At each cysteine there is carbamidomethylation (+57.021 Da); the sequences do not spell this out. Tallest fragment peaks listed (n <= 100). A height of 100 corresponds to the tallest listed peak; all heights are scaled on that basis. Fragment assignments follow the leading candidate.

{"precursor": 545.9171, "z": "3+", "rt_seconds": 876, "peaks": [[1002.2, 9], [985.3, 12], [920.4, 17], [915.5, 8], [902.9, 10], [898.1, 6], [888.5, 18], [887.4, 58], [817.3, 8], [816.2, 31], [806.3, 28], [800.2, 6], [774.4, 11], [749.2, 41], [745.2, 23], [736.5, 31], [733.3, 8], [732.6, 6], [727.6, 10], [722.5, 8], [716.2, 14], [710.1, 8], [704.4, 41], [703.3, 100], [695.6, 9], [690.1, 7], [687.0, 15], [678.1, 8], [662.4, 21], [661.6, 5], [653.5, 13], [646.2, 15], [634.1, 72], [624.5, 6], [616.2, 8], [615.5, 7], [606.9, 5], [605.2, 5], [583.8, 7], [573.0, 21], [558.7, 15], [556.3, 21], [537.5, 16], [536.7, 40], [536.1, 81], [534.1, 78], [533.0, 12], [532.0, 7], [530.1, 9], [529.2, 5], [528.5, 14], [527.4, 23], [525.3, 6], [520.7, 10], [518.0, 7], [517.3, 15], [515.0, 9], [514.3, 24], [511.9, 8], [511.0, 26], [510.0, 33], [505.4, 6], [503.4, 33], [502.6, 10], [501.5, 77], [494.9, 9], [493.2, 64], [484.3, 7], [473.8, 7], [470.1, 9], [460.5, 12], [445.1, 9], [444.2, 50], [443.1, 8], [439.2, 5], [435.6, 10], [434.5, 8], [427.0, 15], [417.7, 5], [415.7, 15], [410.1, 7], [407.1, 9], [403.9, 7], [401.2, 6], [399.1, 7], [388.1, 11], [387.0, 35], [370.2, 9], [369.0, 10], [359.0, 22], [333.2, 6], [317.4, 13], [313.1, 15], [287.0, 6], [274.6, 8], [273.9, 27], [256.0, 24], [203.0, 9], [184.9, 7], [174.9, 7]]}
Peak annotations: y5 = 503.4; y6 +M = 634.1; y7 +D = 749.2; y8 +G = 806.3; y8++ = 403.9; y9 +N = 920.4; y11++ +EC = 605.2; y12++ +N = 662.4; b3 +KAL = 313.1; b5 +NE = 556.3; b6 +C = 716.2; b7++ +N = 415.7; b8 +G = 887.4; b8++ = 444.2; b9 +D = 1002.2; b9++ = 501.5; b14-H2O++ = 736.5; b14++ or y14-H2O++ = 745.2; b8 isotope = 888.5
Shortlist:
  KALNECNGDMDAAVK (90%)
Chemical formula: C65H110N20O25S2
Calculated monoisotopic mass: 1634.7392 Da
Bond coverage: 8 of 14
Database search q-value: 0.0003
Organism: Akkermansia muciniphila
Residues whose order the peaks leave open: K1-L3, D11-K15

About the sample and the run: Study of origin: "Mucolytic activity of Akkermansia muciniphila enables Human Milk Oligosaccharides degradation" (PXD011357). The sample is from Akkermansia muciniphila ATCC BAA-835. Recorded for this sample: strain: Muc T (ATCC BAA-835); material: cells; genotype: wild type; medium: basal medium with 0.5% purified mucin; time: 15 h. Proteolysis was carried out with trypsin. The fragmentation method was CID, and the measurements were made on LTQ Orbitrap. Expect fragment mass errors of up to 0.5 m/z.